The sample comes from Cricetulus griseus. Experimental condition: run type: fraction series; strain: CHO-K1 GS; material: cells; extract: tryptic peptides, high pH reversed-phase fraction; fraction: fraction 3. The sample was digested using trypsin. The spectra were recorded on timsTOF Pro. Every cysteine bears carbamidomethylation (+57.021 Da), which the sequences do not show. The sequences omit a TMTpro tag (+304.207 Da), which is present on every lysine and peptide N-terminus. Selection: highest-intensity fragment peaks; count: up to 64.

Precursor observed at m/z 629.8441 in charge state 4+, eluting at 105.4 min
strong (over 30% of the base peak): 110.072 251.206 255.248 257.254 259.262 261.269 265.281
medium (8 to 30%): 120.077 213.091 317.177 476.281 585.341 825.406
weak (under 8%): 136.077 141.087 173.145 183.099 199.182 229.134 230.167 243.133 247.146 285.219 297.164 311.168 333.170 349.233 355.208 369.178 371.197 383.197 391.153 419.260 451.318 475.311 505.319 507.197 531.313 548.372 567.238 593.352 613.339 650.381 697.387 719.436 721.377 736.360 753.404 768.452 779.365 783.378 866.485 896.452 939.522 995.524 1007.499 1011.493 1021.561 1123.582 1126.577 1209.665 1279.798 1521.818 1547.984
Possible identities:
1. NGHPDAVQLLLDKGCDR (0.90)
PTMs: only the fixed ones; Molecular formula: C95[13C]14H180N28[15N]4O33S; Error: +0.4 ppm; Bond coverage: 8 of 16; Precursor neutral mass: 2515.347 Da; Residues the ladder does not order: P4-D5, L9-K13, G14-R17
Peak identities: 110.072 [imm H], 419.260 [b1], 476.281 [b2], 507.197 [y4], 585.341 [a3], 613.339 [b3], 697.387 [y9^2], 825.406 [b5], 896.452 [b6], 995.524 [b7], 1123.582 [b8], 1521.818 [y10]